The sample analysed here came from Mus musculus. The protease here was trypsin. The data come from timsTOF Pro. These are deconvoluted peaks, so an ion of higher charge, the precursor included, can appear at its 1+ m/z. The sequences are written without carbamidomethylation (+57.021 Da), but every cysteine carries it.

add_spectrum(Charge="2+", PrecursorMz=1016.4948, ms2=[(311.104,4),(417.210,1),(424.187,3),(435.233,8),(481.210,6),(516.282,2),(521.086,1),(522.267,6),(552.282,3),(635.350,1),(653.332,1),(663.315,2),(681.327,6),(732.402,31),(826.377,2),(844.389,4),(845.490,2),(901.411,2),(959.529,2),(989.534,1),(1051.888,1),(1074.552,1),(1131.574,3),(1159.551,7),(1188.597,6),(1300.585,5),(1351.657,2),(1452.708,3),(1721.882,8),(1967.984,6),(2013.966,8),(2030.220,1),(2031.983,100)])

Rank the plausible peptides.
YM(ox)IGVTYGGDNIPLSPYR
Estimated confidence: 99%

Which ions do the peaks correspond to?
311.104 = b2, 417.210 = b4-CH4SO, 424.187 = b3, 435.233 = y3, 481.210 = b4, 516.282 = b5-CH4SO, 522.267 = y4, 635.350 = y5, 653.332 = a6, 663.315 = b6-H2O, 681.327 = b6, 732.402 = y6, 826.377 = b7-H2O, 844.389 = b7, 845.490 = y7, 901.411 = b8, 959.529 = y8, 1074.552 = y9, 1131.574 = y10, 1188.597 = y11, 1300.585 = b12, 1351.657 = y12, 1452.708 = y13, 1721.882 = y16, 2031.983 = precursor

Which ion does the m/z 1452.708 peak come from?
The peak at m/z 1452.708 is the ion y13, which here means the last 13 residues (TYGGDNIPLSPYR), charge 1+.

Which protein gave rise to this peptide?
Filamin-B (Flnb, Q80X90), residues 1588 to 1605.

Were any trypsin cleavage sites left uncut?
No site was missed.